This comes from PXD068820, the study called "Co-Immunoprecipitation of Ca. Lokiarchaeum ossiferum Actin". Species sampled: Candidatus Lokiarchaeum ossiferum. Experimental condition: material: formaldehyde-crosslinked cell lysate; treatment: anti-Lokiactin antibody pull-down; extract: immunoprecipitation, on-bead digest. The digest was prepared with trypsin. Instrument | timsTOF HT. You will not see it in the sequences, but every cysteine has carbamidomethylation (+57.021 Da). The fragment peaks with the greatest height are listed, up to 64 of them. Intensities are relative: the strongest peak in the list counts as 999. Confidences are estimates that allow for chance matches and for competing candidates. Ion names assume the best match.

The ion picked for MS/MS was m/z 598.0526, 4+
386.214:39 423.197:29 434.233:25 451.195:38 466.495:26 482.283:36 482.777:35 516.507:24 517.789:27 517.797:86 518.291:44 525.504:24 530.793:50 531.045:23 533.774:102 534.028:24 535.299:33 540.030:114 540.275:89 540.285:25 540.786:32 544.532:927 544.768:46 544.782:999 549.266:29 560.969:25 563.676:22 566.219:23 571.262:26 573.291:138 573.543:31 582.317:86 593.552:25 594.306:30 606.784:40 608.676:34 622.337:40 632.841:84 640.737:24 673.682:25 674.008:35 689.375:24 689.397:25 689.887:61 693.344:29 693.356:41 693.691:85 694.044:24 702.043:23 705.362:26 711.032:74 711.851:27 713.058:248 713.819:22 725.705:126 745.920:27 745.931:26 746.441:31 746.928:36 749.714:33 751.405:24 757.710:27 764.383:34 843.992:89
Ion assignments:
ion	m/z
y3+ +PNR	386.214
y8++	482.283
y9++ +A	517.797
y10++ +E	582.317
y11++ +T	632.841
y12++ +L	689.375
y13++ +L	745.920
y15++ +PV	843.992
y16+++ +H	608.676
y19+++ +PSE	713.058
b13++	713.819
y5-NH3+	622.337
precursor-H2O++++	593.552
Putative peptide: VDPSEHPVLLTEAPLNPRPNR and a calcium ion in place of two protons (+37.947 Da), position not fixed by the fragments
Estimated confidence: high